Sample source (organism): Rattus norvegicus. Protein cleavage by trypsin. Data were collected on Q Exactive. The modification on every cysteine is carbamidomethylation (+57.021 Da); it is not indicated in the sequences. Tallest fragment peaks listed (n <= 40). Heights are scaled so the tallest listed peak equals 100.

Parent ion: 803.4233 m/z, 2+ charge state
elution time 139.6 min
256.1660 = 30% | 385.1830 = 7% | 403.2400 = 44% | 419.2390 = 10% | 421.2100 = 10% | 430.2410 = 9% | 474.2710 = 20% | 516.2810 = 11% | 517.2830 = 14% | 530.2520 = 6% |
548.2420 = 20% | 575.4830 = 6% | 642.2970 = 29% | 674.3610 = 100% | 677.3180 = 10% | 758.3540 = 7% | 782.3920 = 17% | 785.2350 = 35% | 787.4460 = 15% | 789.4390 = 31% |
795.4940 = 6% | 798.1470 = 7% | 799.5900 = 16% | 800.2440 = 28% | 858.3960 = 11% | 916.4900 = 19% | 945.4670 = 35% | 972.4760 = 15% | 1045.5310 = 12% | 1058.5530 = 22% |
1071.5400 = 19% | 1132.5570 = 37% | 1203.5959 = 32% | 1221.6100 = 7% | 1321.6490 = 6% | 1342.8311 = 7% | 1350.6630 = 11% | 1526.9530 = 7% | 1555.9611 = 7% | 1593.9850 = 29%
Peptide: [+43.0058]-VLFASEEIPASPFR 0.90
Elemental formula: C74H112N18O22
Theoretical neutral mass: 1604.8199 Da
Mass error: +7.6 ppm
Backbone bonds with an ion: 8 of 13
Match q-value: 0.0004
Protein match: Filamin B (Flnb, A0A0G2JXT8)
Neutral mass: 1604.832 Da
Fragment assignments: 256.1660 is b2 | 419.2390 is y3 | 474.2710 is b4 | 674.3610 is y6 | 787.4460 is y7 | 916.4900 is y8 | 1045.5310 is y9 | 1132.5570 is y10 | 1203.5959 is y11 | 1350.6630 is y12